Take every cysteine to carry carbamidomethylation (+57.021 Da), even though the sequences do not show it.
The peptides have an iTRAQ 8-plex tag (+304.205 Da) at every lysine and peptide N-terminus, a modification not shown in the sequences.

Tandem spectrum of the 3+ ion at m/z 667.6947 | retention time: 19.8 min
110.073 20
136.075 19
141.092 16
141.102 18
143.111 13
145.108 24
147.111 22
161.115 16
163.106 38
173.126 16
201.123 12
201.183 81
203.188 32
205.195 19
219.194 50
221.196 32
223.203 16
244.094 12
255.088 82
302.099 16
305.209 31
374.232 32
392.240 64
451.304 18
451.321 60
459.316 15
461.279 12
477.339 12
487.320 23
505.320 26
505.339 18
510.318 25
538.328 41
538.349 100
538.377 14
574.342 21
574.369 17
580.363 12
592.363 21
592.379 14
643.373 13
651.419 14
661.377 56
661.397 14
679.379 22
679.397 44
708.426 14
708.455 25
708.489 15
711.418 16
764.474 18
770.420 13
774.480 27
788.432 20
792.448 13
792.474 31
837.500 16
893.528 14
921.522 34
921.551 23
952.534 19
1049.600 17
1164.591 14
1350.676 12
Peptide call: SLSSLEQDEGLSK - tentative; else SISSLEQDEGLSK - tentative
The sequence fits with Ile and with Leu.
Ions assigned (first sequence):
302.099 → DEG internal
392.240 → b1
451.321 → y1
477.339 → a2
487.320 → b2-18
505.320 → b2
538.349 → y2
574.342 → b3-18
592.363 → b3
661.377 → b4-18
679.397 → b4
708.455 → y4
774.480 → b5-18
792.474 → b5
837.500 → y5
893.528 → a6
921.522 → b6
952.534 → y6
1164.591 → b8
1350.676 → b10

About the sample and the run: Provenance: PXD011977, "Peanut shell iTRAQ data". Sample: Arachis hypogaea. The protease used was trypsin. Source instrument: TripleTOF 5600.